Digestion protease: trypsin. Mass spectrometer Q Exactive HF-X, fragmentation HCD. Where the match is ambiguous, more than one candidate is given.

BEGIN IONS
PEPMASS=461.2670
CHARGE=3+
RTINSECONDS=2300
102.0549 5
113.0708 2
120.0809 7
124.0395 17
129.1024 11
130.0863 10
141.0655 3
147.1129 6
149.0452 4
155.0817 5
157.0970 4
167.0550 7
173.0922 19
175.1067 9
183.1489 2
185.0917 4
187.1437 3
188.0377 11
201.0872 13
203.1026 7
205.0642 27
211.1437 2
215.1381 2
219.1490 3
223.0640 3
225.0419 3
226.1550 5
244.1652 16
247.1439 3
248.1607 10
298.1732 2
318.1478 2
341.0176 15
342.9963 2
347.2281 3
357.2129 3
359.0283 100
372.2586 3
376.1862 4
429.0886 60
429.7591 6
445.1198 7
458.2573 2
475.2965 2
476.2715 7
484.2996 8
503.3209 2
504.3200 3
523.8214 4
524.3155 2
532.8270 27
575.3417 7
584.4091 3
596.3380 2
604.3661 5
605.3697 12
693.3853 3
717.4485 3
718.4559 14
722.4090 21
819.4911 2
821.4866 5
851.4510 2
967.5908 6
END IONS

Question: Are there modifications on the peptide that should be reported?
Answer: Affirmative: oxidation on M2.

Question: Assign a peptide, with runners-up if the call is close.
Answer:
1. GM[+15.9949]IPPGTQLVKPK	0.99

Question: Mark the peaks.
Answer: 129.10 [y1-H2O], 130.09 [y1-NH3], 141.07 [b2-CH4SO], 147.11 [y1], 205.06 [b2], 226.16 [y2-H2O], 244.17 [y2], 318.15 [b3], 372.26 [y3], 475.30 [y9-H2O^2], 484.30 [y9^2], 523.82 [y10-H2O^2], 524.32 [y10-NH3^2], 532.83 [y10^2], 584.41 [y5], 596.34 [internal PGTQLV], 967.59 [y9]

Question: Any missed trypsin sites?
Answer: Missed sites: 0.